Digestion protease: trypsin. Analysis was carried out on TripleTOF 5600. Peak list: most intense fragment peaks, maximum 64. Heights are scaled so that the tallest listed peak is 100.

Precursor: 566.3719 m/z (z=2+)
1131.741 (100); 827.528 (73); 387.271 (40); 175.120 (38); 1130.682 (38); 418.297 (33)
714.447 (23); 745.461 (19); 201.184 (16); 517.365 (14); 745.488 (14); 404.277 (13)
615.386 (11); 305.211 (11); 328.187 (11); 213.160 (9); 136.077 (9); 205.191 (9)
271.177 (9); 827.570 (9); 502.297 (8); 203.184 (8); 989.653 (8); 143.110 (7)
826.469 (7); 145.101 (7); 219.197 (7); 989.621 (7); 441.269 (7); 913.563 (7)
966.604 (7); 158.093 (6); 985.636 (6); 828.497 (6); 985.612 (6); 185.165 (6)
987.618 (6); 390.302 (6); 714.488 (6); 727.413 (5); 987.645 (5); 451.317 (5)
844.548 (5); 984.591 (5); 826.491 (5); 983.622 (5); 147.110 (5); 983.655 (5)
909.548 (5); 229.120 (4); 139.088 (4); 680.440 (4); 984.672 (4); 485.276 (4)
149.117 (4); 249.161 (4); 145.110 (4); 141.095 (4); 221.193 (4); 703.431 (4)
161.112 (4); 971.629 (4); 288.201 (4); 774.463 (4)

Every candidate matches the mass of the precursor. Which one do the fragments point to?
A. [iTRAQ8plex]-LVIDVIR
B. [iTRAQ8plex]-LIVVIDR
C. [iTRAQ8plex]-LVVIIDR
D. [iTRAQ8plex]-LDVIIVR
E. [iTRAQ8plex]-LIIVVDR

Best fit: A
b and y ions matched in the spectrum: 10 for A, 4 for B, 5 for C, 5 for D and 3 for E.

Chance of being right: 99%
Matched peaks:
m/z 158.09: y(1)-NH3
m/z 175.12: y(1)
m/z 271.18: y(2)-NH3
m/z 288.20: y(2)
m/z 305.21: tag ion
m/z 328.19: internal VID
m/z 387.27: y(3)
m/z 390.30: a(1)
m/z 418.30: b(1)
m/z 441.27: internal IDVI
m/z 485.28: y(4)-NH3
m/z 502.30: y(4)
m/z 517.37: b(2)
m/z 615.39: y(5)
m/z 714.45: y(6)
m/z 745.49: b(4)
m/z 844.55: b(5)
m/z 1131.74: parent